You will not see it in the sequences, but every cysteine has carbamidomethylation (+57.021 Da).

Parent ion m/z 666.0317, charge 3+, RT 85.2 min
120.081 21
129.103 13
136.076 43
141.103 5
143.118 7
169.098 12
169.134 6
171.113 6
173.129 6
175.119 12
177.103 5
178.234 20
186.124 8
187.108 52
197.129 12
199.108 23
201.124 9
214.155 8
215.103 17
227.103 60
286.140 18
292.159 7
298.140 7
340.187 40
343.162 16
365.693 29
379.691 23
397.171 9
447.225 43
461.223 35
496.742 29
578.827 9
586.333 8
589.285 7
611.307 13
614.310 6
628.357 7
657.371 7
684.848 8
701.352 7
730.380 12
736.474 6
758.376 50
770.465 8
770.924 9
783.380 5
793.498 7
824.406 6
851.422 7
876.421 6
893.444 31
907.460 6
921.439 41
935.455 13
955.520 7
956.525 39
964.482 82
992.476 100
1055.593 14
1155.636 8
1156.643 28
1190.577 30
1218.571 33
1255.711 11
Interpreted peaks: 770.465 [y6], 956.525 [y8], 1055.593 [y9], 1156.643 [y10], 578.827 [y10++], 1255.711 [y11], 628.357 [y11++], 770.924 [y14++], 215.103 [b2], 343.162 [b3], 187.108 [a2]
Ranking:
1) DVQIGDIVTVGECR[Label:13C(6)]PLSK[Label:2H(4)] | probable
Modified residues: a heavy SILAC label on R14 and a SILAC label on K18
Chemical formula: C78[13C]6H140[2H]4N24O29S
Calculated monoisotopic mass: 1995.0704 Da
Share of listed intensity explained: 17%
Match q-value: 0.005
Organism: Homo sapiens
Order not shown by the fragments: D1-V2, G5-I7, G11-E12, C13-K18

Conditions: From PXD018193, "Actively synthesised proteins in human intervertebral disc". The sample under study is from Homo sapiens. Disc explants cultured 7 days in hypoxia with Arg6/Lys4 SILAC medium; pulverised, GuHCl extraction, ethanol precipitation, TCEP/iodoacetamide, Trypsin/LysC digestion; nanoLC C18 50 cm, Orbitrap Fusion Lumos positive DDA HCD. Digested with trypsin. Fragmentation: HCD; instrument: Orbitrap Fusion Lumos.